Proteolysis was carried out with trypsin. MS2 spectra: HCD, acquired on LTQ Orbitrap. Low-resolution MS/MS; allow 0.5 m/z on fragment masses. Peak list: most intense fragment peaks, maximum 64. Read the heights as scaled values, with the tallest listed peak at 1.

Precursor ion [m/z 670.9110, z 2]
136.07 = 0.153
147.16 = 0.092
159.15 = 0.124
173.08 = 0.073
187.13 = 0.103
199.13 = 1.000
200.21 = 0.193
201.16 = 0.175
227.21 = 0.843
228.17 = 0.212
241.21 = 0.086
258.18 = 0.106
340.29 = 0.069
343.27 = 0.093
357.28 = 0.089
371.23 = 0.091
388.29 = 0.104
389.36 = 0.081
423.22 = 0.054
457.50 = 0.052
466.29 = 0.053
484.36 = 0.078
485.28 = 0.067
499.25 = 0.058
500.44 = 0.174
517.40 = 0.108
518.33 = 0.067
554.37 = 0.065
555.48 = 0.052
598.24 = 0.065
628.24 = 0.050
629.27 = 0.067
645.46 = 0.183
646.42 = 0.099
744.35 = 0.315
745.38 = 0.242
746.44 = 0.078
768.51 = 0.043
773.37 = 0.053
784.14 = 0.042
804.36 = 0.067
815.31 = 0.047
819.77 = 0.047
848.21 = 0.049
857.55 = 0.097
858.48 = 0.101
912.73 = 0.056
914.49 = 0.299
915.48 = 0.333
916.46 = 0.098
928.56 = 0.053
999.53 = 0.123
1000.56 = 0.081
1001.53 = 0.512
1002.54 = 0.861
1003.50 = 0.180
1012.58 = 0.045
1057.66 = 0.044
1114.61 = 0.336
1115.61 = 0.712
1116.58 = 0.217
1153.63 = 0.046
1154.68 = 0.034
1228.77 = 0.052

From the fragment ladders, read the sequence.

Precursor m/z 670.9110 at 2+ works out to 1339.807 Da neutral mass.

Beginning at water plus a proton (19.018), read the y ions from the C-terminus:
y1 147.16: +128.14 = K/Q
y? 388.29: +241.13 = a mass that would fit K/Q + L/I
y? 517.40: +129.11 = E
y? 645.46: +128.06 = K/Q
y? 744.35: +98.89 = V
y? 857.55: +113.20 = L/I
y? 914.49: +56.94 = G
y? 1001.53: +87.04 = S
y? 1114.61: +113.08 = L/I
Beyond the last y ion, up to the whole peptide (MH+): 226.20 = a mass that would fit E + P, or L/I + L/I

From a start of one proton (1.007), the b ions read from the N-terminal end:
b2 227.21: +226.20 = a mass that would fit E + P, or L/I + L/I
b3 340.29: +113.08 = L/I
b5 484.36: +144.07 = a mass that would fit G + S

These steps get as far as [gap 226.20]LSGLV(K/Q)E[gap 241.13](K/Q), leaving the gaps open. L = Leu or Ile.

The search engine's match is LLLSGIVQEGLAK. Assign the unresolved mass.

LL accounts for the 226.20 gap (calc. 226.168).
GLA accounts for the 241.13 gap (calc. 241.143).
Peptide mass: 1339.808 Da (calculated).

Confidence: very strong, 99%
Marked peaks:
147.16: y1+
388.29: y4+
517.40: y5+
645.46: y6+
744.35: y7+
857.55: y8+
914.49: y9+
1001.53: y10+
1114.61: y11+
227.21: b2+
340.29: b3+
484.36: b5+
371.23: y4-NH3+
499.25: y5-H2O+
628.24: y6-NH3+
466.29: b5-H2O+
199.13: a2+
646.42: y6+ isotope